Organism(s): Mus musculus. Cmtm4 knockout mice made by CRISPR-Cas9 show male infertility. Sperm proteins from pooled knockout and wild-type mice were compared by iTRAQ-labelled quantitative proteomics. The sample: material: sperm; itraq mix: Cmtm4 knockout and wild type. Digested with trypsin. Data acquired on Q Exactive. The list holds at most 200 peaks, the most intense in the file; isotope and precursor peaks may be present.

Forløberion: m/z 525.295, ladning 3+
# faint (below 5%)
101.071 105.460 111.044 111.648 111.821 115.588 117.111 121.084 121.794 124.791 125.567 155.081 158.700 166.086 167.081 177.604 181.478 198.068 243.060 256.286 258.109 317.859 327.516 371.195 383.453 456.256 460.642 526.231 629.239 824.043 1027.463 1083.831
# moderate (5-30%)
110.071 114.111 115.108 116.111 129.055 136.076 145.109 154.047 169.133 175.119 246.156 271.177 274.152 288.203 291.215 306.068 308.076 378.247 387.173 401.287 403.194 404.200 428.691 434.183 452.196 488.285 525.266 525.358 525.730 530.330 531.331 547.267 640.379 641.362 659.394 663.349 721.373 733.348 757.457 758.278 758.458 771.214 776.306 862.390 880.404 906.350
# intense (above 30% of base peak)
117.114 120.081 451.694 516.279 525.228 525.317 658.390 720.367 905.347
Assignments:
175.119,y1
288.203,y2
401.287,y3
530.330,y4
658.390,y5
757.457,y6
274.152,b1
403.194,b2
516.279,b3
663.349,b4
720.367,b5
271.177,y2-NH3
640.379,y5-H2O
641.362,y5-NH3
246.156,a1
488.285,a3
155.081,int GP
258.109,int QE
371.195,int QEI
101.071,immonium Q
120.081,immonium F
145.109,intact tag
114.111,reporter ion
115.108,reporter ion
116.111,reporter ion
117.111,reporter ion
117.114,reporter ion
121.084,immonium F 13C
404.200,b2 13C
531.331,y4 13C
659.394,y5 13C
721.373,b5 13C
758.458,y6 13C
Sequence: [iTRAQ4plex]-EEIFGPVQEILR
Estimated confidence: near certain
Monoisotopic mass: 1572.8633 Da
Intensity explained: 45%
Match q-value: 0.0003
From protein: Retinal dehydrogenase 2 (Aldh1a2, Q62148)
Measured neutral mass: 1572.863 Da